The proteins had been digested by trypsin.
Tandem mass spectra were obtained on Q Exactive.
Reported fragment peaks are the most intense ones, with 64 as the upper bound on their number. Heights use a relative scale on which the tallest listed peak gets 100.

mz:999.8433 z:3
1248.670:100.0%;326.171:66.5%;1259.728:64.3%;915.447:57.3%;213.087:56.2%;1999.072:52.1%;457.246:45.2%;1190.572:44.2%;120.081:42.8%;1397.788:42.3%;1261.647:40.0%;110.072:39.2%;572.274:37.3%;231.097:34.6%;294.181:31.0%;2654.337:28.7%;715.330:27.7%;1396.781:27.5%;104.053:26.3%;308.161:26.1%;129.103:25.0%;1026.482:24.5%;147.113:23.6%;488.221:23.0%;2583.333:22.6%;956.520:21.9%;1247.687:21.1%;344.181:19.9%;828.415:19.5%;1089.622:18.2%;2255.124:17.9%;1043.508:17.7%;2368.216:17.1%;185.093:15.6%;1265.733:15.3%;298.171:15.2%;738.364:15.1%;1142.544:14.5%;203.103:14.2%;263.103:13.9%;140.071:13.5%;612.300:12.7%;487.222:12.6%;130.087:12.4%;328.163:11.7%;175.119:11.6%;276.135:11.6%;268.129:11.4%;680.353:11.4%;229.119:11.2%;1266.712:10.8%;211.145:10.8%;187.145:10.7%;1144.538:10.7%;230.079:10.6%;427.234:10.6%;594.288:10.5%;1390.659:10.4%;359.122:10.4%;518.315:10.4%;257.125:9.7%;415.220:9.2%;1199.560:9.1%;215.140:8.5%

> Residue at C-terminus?
Lysine (K)

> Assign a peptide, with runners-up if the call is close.
1. ETIANTLGRPLVLNDEAFQSIE[Methyl]DYFK (90%)

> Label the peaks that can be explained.
- immonium F, 120.081
- y1-H2O, 129.103
- y1-NH3, 130.087
- y1, 147.113
- TI-CO internal, 187.145
- a2, 203.103
- PL internal, 211.145
- b2-H2O, 213.087
- TI internal, 215.140
- ND internal, 230.079
- b2, 231.097
- FQ internal, 276.135
- y2, 294.181
- b3-H2O, 326.171
- b3, 344.181
- NDE internal, 359.122
- b4, 415.220
- y3, 457.246
- y4, 572.274
- b6-H2O, 612.300
- y5, 715.330
- y6, 828.415
- y7, 915.447
- b9, 956.520
- y8-NH3, 1026.482
- y8, 1043.508
- y9, 1190.572
- b12, 1265.733
- y11, 1390.659
- y19, 2255.124
- y20, 2368.216
- y22, 2583.333
- y23, 2654.337